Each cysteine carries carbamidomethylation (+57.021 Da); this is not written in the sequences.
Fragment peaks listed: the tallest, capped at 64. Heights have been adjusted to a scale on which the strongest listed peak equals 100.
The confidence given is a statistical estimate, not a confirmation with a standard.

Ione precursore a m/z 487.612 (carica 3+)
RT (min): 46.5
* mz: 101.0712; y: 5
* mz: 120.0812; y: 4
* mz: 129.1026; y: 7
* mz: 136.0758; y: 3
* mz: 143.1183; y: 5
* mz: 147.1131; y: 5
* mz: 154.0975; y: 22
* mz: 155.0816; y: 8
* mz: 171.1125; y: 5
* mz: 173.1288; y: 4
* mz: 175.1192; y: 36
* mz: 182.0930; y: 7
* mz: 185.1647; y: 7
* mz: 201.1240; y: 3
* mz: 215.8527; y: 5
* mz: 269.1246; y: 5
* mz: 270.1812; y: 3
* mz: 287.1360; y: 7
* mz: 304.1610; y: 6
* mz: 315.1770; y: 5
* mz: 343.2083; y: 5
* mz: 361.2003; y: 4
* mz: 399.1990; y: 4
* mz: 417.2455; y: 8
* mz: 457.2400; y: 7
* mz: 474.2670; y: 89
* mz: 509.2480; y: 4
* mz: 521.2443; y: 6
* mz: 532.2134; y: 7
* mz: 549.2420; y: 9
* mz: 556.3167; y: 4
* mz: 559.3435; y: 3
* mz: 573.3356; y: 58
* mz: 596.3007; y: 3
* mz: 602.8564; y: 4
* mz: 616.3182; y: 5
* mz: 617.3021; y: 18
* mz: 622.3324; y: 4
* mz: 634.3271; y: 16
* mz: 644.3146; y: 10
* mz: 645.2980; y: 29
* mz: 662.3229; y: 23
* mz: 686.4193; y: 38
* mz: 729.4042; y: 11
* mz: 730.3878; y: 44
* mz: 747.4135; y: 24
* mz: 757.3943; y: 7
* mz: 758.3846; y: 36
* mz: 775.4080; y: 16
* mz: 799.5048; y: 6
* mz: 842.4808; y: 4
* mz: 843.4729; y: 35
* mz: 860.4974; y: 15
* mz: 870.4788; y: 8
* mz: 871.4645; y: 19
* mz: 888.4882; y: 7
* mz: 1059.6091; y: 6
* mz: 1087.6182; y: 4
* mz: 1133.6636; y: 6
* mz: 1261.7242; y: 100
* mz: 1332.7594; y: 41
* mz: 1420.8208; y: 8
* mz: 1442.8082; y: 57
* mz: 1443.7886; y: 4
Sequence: no reliable match
Measured neutral mass: 1459.814 Da

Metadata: This one is from Mus musculus. Sample details: strain: C57BL/6; material: knee joint cartilage; health: osteoarthritis (anterior cruciate ligament transection). The protease here was trypsin. The instrument was Q Exactive HF.